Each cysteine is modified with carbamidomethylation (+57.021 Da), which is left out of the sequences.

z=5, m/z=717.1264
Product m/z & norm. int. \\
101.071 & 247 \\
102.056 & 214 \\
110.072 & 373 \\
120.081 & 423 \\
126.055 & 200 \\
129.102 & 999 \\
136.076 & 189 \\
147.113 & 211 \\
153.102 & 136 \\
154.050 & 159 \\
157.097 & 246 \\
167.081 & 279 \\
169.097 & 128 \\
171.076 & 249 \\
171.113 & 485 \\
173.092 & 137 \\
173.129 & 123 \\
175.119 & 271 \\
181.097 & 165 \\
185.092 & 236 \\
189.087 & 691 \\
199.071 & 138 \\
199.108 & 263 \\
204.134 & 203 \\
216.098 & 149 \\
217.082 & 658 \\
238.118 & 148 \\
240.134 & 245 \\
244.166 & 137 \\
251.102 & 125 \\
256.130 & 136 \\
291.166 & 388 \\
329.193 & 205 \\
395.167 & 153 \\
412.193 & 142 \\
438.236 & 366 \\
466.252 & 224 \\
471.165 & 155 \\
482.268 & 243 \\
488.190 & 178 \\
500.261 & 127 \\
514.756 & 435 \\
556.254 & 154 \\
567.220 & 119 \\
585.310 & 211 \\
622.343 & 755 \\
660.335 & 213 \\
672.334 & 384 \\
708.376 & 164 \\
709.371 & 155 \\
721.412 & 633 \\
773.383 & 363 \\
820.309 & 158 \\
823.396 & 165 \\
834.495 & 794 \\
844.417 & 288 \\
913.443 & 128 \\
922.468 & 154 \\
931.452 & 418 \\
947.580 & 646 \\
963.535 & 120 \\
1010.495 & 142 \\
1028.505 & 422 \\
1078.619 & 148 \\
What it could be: {"SEESSHYSTEKESEKTAESQTPTPSATSFFSGK": "90%"}
Chemical formula: C151H229N39O62
Monoisotopic mass: 3580.5965 Da
Precursor error: -0.3 ppm
Bonds covered: 11 of 32
Protein match: Double-stranded RNA-specific adenosine deaminase (ADAR, P55265)
Species: Homo sapiens
Measured neutral mass: 3580.596 Da
Ion assignments: 101.071 -> imm(Q), 102.056 -> imm(E), 110.072 -> imm(H), 120.081 -> imm(F), 129.102 -> y1-18, 136.076 -> imm(Y), 147.113 -> y1, 189.087 -> a2, 199.071 -> b2-18, 204.134 -> y2, 217.082 -> b2, 238.118 -> internal PSA-18, 256.130 -> internal PSA, 291.166 -> y3, 438.236 -> y4, 514.756 -> y10^2, 672.334 -> y6, 773.383 -> y7, 820.309 -> b7, 844.417 -> y8, 913.443 -> y9-18, 931.452 -> y9, 1010.495 -> y10-18, 1028.505 -> y10

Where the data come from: Taxonomy: Homo sapiens. Sample details: material: peripheral blood mononuclear cells; treatment: inflammatory stimulation; extract: nuclear proteins; method: Q Exactive LC-MS/MS. The protease here was trypsin. The spectra were recorded with HCD fragmentation.